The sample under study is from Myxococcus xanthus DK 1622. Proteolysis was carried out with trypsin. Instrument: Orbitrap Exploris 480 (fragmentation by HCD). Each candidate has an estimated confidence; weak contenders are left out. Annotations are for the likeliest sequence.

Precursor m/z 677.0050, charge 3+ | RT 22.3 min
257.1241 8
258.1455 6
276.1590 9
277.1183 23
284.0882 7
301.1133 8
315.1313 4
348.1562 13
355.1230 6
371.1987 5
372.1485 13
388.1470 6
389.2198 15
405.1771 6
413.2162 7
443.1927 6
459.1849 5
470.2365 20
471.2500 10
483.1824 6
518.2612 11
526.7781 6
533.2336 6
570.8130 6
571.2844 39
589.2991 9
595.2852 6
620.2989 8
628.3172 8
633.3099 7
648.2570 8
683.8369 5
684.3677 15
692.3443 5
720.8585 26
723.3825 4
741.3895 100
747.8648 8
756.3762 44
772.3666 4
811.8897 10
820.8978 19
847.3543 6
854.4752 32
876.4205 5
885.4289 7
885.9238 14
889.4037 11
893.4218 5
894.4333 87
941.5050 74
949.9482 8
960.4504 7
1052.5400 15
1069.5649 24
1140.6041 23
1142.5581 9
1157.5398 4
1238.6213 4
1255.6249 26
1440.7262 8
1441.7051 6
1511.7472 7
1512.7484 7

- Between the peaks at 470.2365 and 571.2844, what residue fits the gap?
  The two peaks differ by 101.0479; this matches threonine (T), residue mass 101.0477.

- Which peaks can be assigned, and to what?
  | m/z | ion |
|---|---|
| 257.1241 | AGQ internal |
| 258.1455 | y2-H2O |
| 276.1590 | y2 |
| 277.1183 | FE internal |
| 301.1133 | GQD internal |
| 315.1313 | QDA internal |
| 348.1562 | FEA internal |
| 371.1987 | y7(2+) |
| 389.2198 | b3 |
| 405.1771 | QFE internal |
| 413.2162 | y3 |
| 443.1927 | QDAQ internal |
| 470.2365 | y4 |
| 518.2612 | b4 |
| 526.7781 | y10-NH3(2+) |
| 571.2844 | y5 |
| 589.2991 | b5 |
| 628.3172 | y12(2+) |
| 683.8369 | y13-NH3(2+) |
| 684.3677 | y6 |
| 692.3443 | y13(2+) |
| 720.8585 | y14(2+) |
| 723.3825 | y7-H2O |
| 741.3895 | y7 |
| 747.8648 | y15-NH3(2+) |
| 756.3762 | y15(2+) |
| 811.8897 | y16-H2O(2+) |
| 820.8978 | y16(2+) |
| 854.4752 | y8 |
| 885.4289 | y17-H2O(2+) |
| 885.9238 | y17-NH3(2+) |
| 889.4037 | b8 |
| 894.4333 | y17(2+) |
| 941.5050 | y9 |
| 949.9482 | y18-NH3(2+) |
| 960.4504 | b9 |
| 1052.5400 | y10-NH3 |
| 1069.5649 | y10 |
| 1140.6041 | y11 |
| 1255.6249 | y12 |
| 1441.7051 | b14-NH3 |
| 1511.7472 | y15 |
| 1512.7484 | y15+i |

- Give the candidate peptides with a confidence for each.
  LQFEAGQDAQSLGLTGHEK
Probability: 0.99
Runners-up: none